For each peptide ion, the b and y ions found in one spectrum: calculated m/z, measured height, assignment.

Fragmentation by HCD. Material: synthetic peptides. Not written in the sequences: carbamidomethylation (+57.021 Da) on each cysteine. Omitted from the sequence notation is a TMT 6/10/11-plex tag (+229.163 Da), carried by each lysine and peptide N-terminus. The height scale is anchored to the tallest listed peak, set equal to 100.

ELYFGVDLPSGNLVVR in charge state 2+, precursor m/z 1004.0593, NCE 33
175.12 ... 33 y1+
274.19 ... 7 y2+
359.21 ... 80 b1+
373.26 ... 4 y3+
472.30 ... 79 b2+
486.34 ... 3 y4+
635.36 ... 68 b3+
657.40 ... 5 y6+
744.44 ... 3 y7+
782.43 ... 36 b4+
839.45 ... 25 b5+
841.49 ... 50 y8+
938.52 ... 16 b6+
954.57 ... 100 y9+
1053.55 ... 76 b7+
1069.60 ... 21 y10+
1166.63 ... 33 b8+
1168.67 ... 11 y11+
1225.69 ... 27 y12+
1372.76 ... 17 y13+
1535.82 ... 9 y14+
1648.91 ... 6 y15+

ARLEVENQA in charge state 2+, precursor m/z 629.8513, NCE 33
218.11 ... 14 y2+
332.16 ... 8 y3+
350.22 ... 24 b4++
399.76 ... 8 b5++
457.31 ... 4 b2+
461.20 ... 3 y4+
464.28 ... 44 b6++
521.30 ... 47 b7++
585.33 ... 100 b8++
699.44 ... 15 b4+
798.50 ... 6 b5+
927.55 ... 17 b6+
1041.59 ... 22 b7+

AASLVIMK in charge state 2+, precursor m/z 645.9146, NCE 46
301.21 ... 56 b1+
372.24 ... 44 b2+
376.28 ... 36 y1+
459.28 ... 100 b3+
507.32 ... 32 y2+
572.36 ... 82 b4+
620.40 ... 21 y3+
671.43 ... 56 b5+
719.47 ... 11 y4+
784.51 ... 13 b6+
832.55 ... 3 y5+
915.55 ... 2 b7+
919.58 ... 3 y6+
990.62 ... 2 y7+

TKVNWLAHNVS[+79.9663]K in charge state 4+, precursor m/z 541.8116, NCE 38
344.74 ... 4 b2++
376.28 ... 15 y1+
394.28 ... 5 b3++
447.23 ... 4 y5++
451.30 ... 36 b4++
470.29 ... 15 b8+++
508.30 ... 28 b9+++
543.27 ... 6 y2+
544.34 ... 74 b5++
600.88 ... 67 b6++
636.40 ... 100 b7++
704.93 ... 4 b8++
761.95 ... 1 b9++
1271.79 ... 1 b7+

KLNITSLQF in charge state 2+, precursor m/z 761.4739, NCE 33
166.09 ... 4 y1+
294.14 ... 13 y2+
407.23 ... 2 y3+
464.32 ... 23 b4++
514.85 ... 51 b5++
558.36 ... 100 b6++
587.43 ... 7 b1+
614.91 ... 42 b7++
678.93 ... 43 b8++
700.51 ... 3 b2+
814.56 ... 6 b3+
927.64 ... 5 b4+
1028.69 ... 4 b5+
1115.72 ... 7 b6+
1228.80 ... 4 b7+

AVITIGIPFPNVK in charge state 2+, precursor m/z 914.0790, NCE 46
301.21 ... 100 b1+
376.28 ... 28 y1+
400.28 ... 88 b2+
475.34 ... 15 y2+
513.36 ... 49 b3+
589.39 ... 7 y3+
614.41 ... 47 b4+
686.44 ... 40 y4+
727.49 ... 8 b5+
784.51 ... 31 b6+
833.51 ... 5 y5+
897.60 ... 3 b7+
930.56 ... 6 y6+

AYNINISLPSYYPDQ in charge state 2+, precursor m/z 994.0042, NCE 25
147.08 ... 5 y1+
262.10 ... 6 y2+
359.16 ... 100 y3+
464.27 ... 1 b2+
522.22 ... 32 y4+
578.31 ... 3 b3+
685.28 ... 2 y5+
691.40 ... 6 b4+
805.44 ... 10 b5+
869.37 ... 41 y7+
918.52 ... 23 b6+
982.45 ... 3 y8+
1005.56 ... 24 b7+
1118.64 ... 76 b8+
1302.73 ... 5 b10+
1465.79 ... 12 b11+
1628.85 ... 23 b12+

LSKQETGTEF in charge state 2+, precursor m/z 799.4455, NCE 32
166.09 ... 1 y1+
343.25 ... 13 b1+
430.29 ... 4 b2+
522.83 ... 34 b5++
554.25 ... 1 y5+
573.35 ... 22 b6++
601.86 ... 21 b7++
652.38 ... 40 b8++
716.91 ... 100 b9++
787.54 ... 4 b3+
811.35 ... 1 y7+
915.60 ... 4 b4+
1044.65 ... 6 b5+
1168.60 ... 4 y8+
1202.71 ... 3 b7+
1255.64 ... 16 y9+
1303.76 ... 2 b8+

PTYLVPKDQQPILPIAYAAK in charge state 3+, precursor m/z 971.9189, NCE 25
376.28 ... 20 y1+
686.92 ... 60 b8++
704.42 ... 10 b4+
803.49 ... 30 b5+
814.97 ... 80 b10++
920.04 ... 20 b12++
962.59 ... 70 y7+
976.58 ... 100 b13++
1056.14 ... 40 y15++
1075.67 ... 10 y8+
1105.67 ... 10 y16++
1117.17 ... 10 b16++
1285.81 ... 30 y10+
1541.93 ... 10 y12+

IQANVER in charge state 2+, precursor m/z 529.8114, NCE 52
175.12 ... 100 y1+
304.16 ... 7 y2+
343.25 ... 52 b1+
403.23 ... 6 y3+
471.31 ... 60 b2+
517.27 ... 3 y4+
542.35 ... 33 b3+
588.31 ... 4 y5+
656.39 ... 34 b4+
716.37 ... 6 y6+

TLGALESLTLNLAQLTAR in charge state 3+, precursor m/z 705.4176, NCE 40
175.12 ... 21 y1+
246.16 ... 11 y2+
331.22 ... 10 b1+
347.20 ... 11 y3+
444.30 ... 11 b2+
460.29 ... 13 y4+
501.32 ... 26 b3+
572.36 ... 100 b4+
588.35 ... 18 y5+
659.38 ... 49 y6+
685.44 ... 66 b5+
772.47 ... 20 y7+
814.49 ... 60 b6+
886.51 ... 44 y8+
901.52 ... 43 b7+
999.59 ... 19 y9+
1014.60 ... 5 b8+
1100.64 ... 18 y10+
1115.65 ... 5 b9+
1213.73 ... 2 y11+
1300.76 ... 2 y12+
1342.78 ... 1 b11+

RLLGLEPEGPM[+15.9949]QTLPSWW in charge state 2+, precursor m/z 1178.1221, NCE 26
386.27 ... 6 b1+
391.18 ... 21 y2+
478.21 ... 3 y3+
499.36 ... 3 b2+
575.26 ... 100 y4+
612.44 ... 11 b3+
688.35 ... 12 y5+
782.54 ... 13 b5+
783.93 ... 5 b12++
834.45 ... 14 b13++
891.00 ... 64 b14++
911.59 ... 51 b6+
939.52 ... 7 b15++
983.04 ... 15 b16++
1076.08 ... 25 b17++
1137.68 ... 25 b8+
1194.70 ... 6 b9+
1218.56 ... 7 y10+
1444.66 ... 10 y12+
1780.98 ... 9 b14+